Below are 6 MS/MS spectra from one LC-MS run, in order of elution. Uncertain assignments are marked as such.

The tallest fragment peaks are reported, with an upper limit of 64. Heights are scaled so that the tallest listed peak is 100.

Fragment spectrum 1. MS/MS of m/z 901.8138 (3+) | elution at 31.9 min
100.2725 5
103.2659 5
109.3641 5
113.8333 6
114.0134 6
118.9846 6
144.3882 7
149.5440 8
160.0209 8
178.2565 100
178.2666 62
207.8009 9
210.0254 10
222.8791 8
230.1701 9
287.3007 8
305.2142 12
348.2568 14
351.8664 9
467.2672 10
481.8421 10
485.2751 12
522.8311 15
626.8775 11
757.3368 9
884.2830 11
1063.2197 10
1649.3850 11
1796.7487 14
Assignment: unassigned

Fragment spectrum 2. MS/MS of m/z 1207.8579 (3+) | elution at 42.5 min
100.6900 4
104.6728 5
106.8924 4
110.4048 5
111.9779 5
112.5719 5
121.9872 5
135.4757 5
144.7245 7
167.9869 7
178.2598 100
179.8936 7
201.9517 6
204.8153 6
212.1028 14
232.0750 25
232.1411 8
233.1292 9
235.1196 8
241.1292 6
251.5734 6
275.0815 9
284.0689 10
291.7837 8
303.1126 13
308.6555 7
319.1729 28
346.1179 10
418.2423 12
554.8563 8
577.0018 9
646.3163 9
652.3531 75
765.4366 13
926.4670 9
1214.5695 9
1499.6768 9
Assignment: none found

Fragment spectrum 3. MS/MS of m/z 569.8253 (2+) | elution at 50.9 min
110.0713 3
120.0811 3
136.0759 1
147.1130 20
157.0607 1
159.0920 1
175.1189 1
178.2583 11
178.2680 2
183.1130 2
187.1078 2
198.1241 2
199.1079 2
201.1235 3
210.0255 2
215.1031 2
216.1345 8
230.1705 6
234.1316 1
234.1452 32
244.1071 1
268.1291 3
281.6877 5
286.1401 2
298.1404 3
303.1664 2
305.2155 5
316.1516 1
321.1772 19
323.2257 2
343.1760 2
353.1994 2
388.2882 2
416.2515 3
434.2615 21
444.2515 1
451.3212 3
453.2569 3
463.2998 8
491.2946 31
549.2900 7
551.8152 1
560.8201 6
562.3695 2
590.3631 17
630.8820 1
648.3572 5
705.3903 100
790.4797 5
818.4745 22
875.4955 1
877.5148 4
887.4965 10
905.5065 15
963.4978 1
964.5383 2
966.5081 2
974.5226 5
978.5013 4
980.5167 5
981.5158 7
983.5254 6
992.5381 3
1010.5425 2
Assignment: unassigned

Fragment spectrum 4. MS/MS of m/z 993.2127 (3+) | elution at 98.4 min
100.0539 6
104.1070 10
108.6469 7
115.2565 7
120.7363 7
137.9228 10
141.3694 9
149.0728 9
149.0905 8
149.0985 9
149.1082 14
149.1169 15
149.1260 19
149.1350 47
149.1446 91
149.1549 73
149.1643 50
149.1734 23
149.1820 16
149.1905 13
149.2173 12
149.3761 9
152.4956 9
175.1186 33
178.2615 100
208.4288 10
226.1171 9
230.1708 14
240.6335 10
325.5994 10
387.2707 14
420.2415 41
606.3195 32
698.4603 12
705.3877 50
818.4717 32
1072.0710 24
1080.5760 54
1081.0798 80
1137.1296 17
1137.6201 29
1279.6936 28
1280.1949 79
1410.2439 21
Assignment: [+304.2071]-DWVIPPINLPENSRGPFPQELVR (probable)
Modified residues: a TMTpro tag on the N-terminus; Bond coverage: 6 of 22
Peak annotations:
- y19^2 isotope, 1081.0798
- y22^2 isotope, 1280.1949
- y19^2, 1080.5760
- b3, 705.3877
- b1, 420.2415
- y1, 175.1186
- b2, 606.3195
- b4, 818.4717
- y22^2, 1279.6936
- y19-NH3^2, 1072.0710
- y20^2, 1137.1296
- y3, 387.2707

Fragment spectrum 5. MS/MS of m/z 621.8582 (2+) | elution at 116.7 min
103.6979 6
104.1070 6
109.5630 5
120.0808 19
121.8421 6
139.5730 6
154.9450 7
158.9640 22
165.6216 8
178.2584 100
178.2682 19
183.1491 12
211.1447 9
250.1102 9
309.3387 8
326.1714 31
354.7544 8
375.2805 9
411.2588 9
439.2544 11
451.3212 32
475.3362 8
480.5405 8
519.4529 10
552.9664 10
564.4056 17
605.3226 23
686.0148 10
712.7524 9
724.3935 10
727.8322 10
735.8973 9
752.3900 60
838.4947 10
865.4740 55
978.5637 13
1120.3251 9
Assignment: no confident match

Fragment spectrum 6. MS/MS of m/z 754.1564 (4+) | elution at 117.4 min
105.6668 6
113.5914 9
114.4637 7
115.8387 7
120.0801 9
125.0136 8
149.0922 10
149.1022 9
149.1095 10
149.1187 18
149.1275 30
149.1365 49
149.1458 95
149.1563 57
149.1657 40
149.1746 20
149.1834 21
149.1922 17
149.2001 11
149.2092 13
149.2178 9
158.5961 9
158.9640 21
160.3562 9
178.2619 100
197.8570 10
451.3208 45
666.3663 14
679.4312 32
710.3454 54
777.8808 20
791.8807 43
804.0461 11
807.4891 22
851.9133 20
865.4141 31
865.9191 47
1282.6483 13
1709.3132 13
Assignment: [+304.2071]-FSEAEHWLDYFPPLAVQDLK[+304.2071] (probable)
Modified residues: a TMTpro tag on the N-terminus and a TMTpro tag on K20; Bond coverage: 6 of 19
Peak annotations:
- b9^2, 710.3454
- b11^2 isotope, 865.9191
- y1, 451.3208
- b10^2, 791.8807
- y3, 679.4312
- b11^2, 865.4141
- y4, 807.4891
- F immonium, 120.0801

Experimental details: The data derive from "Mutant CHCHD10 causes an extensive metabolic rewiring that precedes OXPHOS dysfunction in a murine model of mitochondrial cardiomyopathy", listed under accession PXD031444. Origin (species): Mus musculus. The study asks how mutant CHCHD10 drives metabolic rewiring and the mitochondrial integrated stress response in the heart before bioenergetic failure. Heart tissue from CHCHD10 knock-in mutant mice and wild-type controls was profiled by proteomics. Sample conditions: material: heart. Digestion of the proteins employed trypsin. Spectra were recorded on Orbitrap Fusion Lumos using HCD fragmentation.